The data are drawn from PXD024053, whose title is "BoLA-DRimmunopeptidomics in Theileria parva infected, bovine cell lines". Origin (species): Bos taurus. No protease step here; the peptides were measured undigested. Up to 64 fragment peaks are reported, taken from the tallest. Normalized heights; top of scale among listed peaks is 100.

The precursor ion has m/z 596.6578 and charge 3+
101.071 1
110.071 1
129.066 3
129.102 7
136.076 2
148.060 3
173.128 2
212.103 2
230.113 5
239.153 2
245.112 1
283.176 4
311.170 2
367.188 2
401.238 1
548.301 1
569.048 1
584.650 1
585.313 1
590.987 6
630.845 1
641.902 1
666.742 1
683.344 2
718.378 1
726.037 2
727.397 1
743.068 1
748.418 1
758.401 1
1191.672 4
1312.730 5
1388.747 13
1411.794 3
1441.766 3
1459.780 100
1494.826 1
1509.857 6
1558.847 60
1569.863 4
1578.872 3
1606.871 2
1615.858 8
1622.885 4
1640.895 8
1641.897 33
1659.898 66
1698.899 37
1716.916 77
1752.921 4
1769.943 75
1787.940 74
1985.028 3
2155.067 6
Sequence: AGTVAQIIRRKWEME 99%
Modifications: none
Chemical formula: C78H130N24O22S
Theoretical neutral mass: 1786.9512 Da
Error: +0.2 ppm
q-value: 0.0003
From protein: Uncharacterized protein MGC126945 (MGC126945, Q3T0W2)
Protein positions: 185-199
Species: Bos taurus
Ion assignments: 101.071 [a2+] | 129.066 [b2+] | 148.060 [y1+] | 212.103 [b3-H2O+] | 230.113 [b3+] | 311.170 [b4-H2O+] | 630.845 [y9++] | 1388.747 [y10+] | 1441.766 [y11-H2O+] | 1459.780 [y11+] | 1509.857 [b13+] | 1558.847 [y12+] | 1622.885 [b14-H2O+] | 1640.895 [b14+] | 1641.897 [y13-H2O+] | 1659.898 [y13+] | 1698.899 [y14-H2O+] | 1716.916 [y14+]